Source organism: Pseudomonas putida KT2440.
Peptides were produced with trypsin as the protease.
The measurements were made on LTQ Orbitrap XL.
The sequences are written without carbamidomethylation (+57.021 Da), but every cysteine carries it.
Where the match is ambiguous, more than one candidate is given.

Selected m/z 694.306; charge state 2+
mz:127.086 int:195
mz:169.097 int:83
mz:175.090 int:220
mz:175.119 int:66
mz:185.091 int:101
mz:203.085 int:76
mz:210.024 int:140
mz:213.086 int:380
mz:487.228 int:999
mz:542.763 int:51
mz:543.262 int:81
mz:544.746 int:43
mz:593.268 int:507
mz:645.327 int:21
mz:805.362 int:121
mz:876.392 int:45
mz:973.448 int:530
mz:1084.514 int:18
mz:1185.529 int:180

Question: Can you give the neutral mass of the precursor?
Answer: 1386.597 Da, obtained as 2 × (m/z − 1.00728).

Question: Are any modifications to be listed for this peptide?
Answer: No, there is none to report.

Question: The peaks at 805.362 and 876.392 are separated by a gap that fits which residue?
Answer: The interval measures 71.030 and matches alanine (A), residue mass 71.037.

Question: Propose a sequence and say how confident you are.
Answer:
#1 AMPDPACQVNER, confident

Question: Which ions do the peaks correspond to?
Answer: 169.097: int(PA), 175.090: a2+, 175.119: y1+, 185.091: int(PD-CO), 203.085: b2+, 213.086: int(PD), 487.228: y8++, 544.746: y9++, 593.268: y10++, 645.327: y5+, 805.362: y6+, 876.392: y7+, 973.448: y8+, 1185.529: y10+

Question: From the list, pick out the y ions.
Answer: y1, y5, y6, y7, y8, y9 and y10.

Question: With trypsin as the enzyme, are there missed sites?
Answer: No missed cleavages.